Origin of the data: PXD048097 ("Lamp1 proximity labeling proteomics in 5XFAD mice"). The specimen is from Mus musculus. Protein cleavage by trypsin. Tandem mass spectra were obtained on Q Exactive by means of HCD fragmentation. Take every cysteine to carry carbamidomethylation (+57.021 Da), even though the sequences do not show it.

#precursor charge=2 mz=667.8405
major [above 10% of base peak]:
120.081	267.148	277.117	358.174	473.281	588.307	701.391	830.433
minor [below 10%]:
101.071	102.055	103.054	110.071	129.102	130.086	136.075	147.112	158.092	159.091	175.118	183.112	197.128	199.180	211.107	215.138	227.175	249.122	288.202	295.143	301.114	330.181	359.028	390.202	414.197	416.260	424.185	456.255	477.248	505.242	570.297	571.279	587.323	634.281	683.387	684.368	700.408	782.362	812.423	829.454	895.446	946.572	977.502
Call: EFDIEREQLR
Certainty: fairly high
Other possibilities: EFIDEREQLR, very low
PTMs: none
Bonds covered: 5 of 9
Protein match: CTTNBP2 N-terminal-like protein (Cttnbp2nl, Q99LJ0)
Protein's organism: Mus musculus
Termini: one end was not made by the enzyme
Annotation for the leading candidate: 175.12: y1; 288.20: y2; 416.26: y3; 830.43: y6; 277.12: b2; 158.09: y1-NH3; 683.39: y5-H2O; 684.37: y5-NH3; 812.42: y6-H2O; 102.06: a1; 249.12: a2; 101.07: imm Q; 120.08: imm F